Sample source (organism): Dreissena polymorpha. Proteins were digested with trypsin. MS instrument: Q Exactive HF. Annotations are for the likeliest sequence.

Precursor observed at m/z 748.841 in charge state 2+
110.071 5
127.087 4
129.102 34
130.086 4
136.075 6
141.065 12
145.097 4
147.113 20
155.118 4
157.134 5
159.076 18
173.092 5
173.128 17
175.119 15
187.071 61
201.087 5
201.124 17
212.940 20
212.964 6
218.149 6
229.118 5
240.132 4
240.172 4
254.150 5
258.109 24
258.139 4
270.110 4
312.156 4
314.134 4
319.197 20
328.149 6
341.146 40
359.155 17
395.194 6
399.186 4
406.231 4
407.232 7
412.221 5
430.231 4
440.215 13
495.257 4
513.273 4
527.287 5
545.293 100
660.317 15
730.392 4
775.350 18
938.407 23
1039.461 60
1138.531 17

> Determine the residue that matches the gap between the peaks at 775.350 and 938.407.
Taking the difference yields 163.057, in agreement with tyrosine (Y), residue mass 163.063.

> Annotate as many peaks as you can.
147.113,y1+
218.149,y2+
319.197,y3+
545.293,y5+
660.317,y6+
775.350,y7+
938.407,y8+
1039.461,y9+
1138.531,y10+
187.071,b2+
258.109,b3+
359.155,b4+
129.102,y1-H2O+
130.086,y1-NH3+
201.124,y2-NH3+
430.231,y4-H2O+
527.287,y5-H2O+
341.146,b4-H2O+
440.215,b5-H2O+
159.076,a2+
145.097,int AT-CO
173.092,int AT
201.087,int EA
328.149,int PET
399.186,int PETA
136.075,imm. Y

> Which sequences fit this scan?
- GEATVTYDDPETAK - 0.99